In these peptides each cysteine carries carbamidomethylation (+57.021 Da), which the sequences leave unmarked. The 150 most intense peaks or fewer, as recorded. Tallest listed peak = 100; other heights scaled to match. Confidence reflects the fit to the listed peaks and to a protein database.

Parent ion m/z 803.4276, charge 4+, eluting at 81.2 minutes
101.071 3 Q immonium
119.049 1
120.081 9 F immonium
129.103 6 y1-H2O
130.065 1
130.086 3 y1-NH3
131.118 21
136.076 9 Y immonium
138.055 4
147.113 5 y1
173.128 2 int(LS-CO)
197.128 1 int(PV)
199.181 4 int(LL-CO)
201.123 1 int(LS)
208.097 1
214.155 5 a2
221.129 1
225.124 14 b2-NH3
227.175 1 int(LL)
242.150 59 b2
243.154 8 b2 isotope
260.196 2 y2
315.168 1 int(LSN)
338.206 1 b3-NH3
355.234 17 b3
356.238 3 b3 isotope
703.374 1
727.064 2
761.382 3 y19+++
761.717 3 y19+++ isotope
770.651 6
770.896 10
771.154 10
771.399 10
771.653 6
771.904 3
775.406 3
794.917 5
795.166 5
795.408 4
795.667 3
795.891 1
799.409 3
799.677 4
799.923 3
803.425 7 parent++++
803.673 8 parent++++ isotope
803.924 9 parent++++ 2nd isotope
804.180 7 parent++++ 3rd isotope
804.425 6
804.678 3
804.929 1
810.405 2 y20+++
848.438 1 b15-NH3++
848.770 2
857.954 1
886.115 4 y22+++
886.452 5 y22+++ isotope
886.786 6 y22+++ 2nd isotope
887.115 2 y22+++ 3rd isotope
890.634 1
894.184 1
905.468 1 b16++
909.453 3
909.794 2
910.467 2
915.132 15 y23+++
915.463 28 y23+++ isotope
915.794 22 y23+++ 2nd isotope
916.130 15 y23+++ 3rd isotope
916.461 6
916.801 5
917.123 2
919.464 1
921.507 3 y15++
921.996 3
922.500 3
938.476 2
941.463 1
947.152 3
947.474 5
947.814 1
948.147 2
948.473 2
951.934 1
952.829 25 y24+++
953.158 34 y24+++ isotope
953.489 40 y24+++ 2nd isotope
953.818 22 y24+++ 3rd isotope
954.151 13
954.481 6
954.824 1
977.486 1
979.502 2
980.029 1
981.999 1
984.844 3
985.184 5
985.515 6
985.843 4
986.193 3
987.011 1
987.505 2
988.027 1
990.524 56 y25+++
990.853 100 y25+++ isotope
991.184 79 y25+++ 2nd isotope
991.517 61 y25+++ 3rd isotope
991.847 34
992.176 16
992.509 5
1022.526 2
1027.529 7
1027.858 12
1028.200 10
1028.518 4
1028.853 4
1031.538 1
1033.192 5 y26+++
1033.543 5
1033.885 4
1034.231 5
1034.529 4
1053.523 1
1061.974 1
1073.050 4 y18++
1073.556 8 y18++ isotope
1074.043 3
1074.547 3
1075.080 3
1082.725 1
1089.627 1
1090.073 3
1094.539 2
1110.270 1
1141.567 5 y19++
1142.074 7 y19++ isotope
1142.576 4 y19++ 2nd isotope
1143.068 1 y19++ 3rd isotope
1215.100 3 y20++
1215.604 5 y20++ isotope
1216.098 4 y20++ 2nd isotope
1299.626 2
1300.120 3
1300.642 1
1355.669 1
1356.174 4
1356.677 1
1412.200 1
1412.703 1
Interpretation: LQLLSNLFHGMDKNTPVRYTVYCSLIK (confidence 90%)
Modified residues: only the fixed ones
Molecular formula: C145H232N38O40S2
Calculated mass: 3209.6729 Da
Backbone bonds with an ion: 12 of 26
Source protein: Eukaryotic translation initiation factor 3 subunit M (EIF3M, Q7L2H7)
Location: 103-129
Species: Homo sapiens
Neutral mass: 3209.681 Da
Residues the ladder does not order: N6-L7, G10-D12, K13-P16, V17-L25

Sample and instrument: Taxonomy: Homo sapiens. Experimental condition: strain: Jurkat; extract: K-GG peptide immunoprecipitation; method: SILAC triple labelling (light/medium/heavy), basic reversed-phase fractionation; fraction: basic reversed-phase fraction 8. The digesting enzyme was trypsin. Method used for fragmentation: HCD.